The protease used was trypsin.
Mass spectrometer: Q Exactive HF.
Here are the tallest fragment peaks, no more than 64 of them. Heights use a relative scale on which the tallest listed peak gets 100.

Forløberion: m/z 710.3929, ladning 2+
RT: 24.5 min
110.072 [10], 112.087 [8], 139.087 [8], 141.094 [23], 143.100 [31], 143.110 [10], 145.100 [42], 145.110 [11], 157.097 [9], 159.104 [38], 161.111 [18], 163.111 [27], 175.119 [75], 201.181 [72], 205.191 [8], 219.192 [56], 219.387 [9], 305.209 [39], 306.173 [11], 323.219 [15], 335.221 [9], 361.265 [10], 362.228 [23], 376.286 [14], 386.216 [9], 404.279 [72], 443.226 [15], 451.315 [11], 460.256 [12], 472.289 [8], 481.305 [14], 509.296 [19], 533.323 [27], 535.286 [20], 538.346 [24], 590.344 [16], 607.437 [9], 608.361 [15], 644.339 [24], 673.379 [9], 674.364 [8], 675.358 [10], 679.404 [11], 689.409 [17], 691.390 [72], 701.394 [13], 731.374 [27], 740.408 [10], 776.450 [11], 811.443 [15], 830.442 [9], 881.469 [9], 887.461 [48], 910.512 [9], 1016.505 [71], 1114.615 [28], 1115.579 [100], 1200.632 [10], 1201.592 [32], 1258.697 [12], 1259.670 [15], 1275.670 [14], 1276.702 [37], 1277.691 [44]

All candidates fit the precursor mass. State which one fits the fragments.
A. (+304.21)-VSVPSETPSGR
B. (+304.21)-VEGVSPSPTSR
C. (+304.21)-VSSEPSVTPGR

Option B. b and y ion matches: 3 for A, 12 for B and 3 for C.

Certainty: secure, 99%
Fragment ions:
y1	175.119
y4	460.256
y6	644.339
y7	731.374
y8	830.442
y9	887.461
y10	1016.505
b1	404.279
b2	533.323
b3	590.344
b4	689.409
b5	776.450
y4-NH3	443.226
a1	376.286
parent-H2O^2	701.394
imm. R-NH3	112.087